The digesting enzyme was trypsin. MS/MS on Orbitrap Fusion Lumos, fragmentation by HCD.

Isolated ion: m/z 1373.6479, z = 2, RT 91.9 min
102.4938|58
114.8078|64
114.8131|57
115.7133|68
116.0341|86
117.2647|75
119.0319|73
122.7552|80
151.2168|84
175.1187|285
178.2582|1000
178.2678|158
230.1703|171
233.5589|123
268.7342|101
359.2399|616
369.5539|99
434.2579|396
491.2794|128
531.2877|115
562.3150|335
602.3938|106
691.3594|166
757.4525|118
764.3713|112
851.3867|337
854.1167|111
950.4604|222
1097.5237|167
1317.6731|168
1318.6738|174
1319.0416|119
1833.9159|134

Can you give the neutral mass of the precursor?
M = (m/z − 1.00728) × 2 = 2745.281 Da.

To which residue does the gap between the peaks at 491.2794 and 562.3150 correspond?
Delta = 71.0356; match: alanine (A) (residue mass 71.0371).

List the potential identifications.
1. (tmtpro)-EGAEC(cam)VFC(cam)GDEC(cam)TGLLLGDLAR (firm)

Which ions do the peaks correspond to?
175.1187	y1
359.2399	y3
434.2579	b1
491.2794	b2
531.2877	y5
562.3150	b3
691.3594	b4
757.4525	y7
851.3867	b5
950.4604	b6
1097.5237	b7
1317.6731	y12
1318.6738	y12 13C

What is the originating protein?
Laminin subunit alpha-2 (Lama2, Q60675), residues 1563 to 1584.